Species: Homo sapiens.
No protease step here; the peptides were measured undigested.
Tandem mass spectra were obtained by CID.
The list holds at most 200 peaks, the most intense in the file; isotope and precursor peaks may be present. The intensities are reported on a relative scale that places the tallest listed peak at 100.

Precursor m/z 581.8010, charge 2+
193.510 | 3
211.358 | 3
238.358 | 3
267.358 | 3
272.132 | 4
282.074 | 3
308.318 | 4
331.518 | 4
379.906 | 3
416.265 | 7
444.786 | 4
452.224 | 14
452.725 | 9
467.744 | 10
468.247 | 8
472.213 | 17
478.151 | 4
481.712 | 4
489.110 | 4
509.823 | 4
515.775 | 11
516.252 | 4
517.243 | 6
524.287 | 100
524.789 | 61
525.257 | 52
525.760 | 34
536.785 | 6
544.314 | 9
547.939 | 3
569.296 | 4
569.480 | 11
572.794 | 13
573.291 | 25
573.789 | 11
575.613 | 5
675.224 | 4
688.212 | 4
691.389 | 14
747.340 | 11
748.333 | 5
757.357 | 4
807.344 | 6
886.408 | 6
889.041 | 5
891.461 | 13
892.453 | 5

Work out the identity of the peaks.
416.265 y3
544.314 y4
691.389 y5
891.461 y7
524.287 y8++
272.132 b2
472.213 b4
747.340 b6
452.224 b7++
516.252 b8++
515.775 y8-NH3++
886.408 b7-NH3
572.794 precursor-H2O++
573.291 precursor-NH3++
452.725 b7++ 13C
524.789 y8++ 13C
573.789 precursor-NH3++ 13C

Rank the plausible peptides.
DRAEFQRQL [99%]

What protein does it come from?
Aryl hydrocarbon receptor (AHR, P35869), residues 166 to 174.

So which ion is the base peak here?
Assignment for m/z 524.287: y8++, i.e. the last 8 residues (RAEFQRQL), charge 2+.